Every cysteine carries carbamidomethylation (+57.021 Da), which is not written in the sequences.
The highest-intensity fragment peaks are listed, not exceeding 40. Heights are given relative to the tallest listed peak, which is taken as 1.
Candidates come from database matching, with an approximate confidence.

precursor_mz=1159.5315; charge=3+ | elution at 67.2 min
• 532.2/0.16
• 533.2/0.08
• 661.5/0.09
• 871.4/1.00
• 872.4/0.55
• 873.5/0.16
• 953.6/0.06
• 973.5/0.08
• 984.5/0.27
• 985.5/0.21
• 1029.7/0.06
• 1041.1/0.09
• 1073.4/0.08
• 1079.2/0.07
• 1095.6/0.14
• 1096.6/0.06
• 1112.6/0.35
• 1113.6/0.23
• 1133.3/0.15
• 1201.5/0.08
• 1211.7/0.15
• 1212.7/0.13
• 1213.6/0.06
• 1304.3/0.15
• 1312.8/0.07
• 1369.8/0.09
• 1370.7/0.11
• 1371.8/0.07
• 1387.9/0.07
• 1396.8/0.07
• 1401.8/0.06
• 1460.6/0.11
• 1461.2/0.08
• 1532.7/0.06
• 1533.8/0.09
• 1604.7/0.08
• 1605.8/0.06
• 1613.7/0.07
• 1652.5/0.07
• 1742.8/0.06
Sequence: LEDAEKEEEQSMLAMEDEGTVQLPLEGHYR [almost certain, 99%]
Molecular formula: C146H230N38O56S2 | Monoisotopic mass: 3475.5759 Da | Share of listed intensity explained: 70% | Bond coverage: 15 of 29 | Residues whose order the peaks leave open: L1-E5, K6-E9, S11-M12, A14-M15, D17-E18, P24-L25, G27-R30
Marked peaks: 871.4 y7, 872.4 y7 iso1, 1112.6 y9, 984.5 y8, 1113.6 y9 iso1, 985.5 y8 iso1, 532.2 y4, 1211.7 y10, 1133.3 b20^2, 1212.7 y10 iso1, 1460.6 y25^2, 1369.8 y12, 661.5 y5, 1073.4 b9, 1201.5 b10, 1613.7 y14, 1312.8 y11, 1532.7 b13, 1029.7 y18^2, 1742.8 y15

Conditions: The study covers Mus musculus and Rattus norvegicus. Sample details: material: brain membrane fraction; treatment: affinity purification with anti-TAFA2; method: Orbitrap Elite, CID top10. Proteins were cut into peptides with trypsin. Precursors were fragmented using CID. Fragment m/z values are accurate only to about 0.5.